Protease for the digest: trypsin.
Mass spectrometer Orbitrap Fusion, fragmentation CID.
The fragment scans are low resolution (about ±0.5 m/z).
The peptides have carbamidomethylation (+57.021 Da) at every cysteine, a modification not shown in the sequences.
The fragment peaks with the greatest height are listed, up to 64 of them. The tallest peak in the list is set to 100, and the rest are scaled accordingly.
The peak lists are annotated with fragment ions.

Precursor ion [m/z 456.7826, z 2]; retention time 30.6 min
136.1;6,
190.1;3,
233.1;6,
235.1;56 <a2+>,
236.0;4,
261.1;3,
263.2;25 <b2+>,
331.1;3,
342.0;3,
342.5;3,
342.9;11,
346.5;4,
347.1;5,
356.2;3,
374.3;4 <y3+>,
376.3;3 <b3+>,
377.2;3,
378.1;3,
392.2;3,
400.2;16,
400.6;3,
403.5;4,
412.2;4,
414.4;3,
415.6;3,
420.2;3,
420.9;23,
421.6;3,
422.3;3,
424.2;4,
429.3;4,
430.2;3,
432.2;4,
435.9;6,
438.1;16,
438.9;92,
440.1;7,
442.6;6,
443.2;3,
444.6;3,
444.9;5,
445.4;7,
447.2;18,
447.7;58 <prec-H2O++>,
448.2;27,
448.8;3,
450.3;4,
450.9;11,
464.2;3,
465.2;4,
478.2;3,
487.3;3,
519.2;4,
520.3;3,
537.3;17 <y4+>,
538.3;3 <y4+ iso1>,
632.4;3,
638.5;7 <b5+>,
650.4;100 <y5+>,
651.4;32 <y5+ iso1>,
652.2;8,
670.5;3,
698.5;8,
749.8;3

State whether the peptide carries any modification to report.
Negative.

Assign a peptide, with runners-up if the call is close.
YVIYVKK - 99%

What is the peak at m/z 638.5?
m/z: 638.5 | Ion: b5+ | Description: the first 5 residues (YVIYV), charge 1+

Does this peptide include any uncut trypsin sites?
1 (after K6).

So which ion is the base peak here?
You are looking at y5+ at m/z 650.4, which corresponds to the last 5 residues (IYVKK), charge 1+.

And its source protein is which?
Putative pectinesterase/pectinesterase inhibitor 22 (PME22, Q9M9W7), residues 269 to 275; the same sequence is also encoded elsewhere (other genes: 7).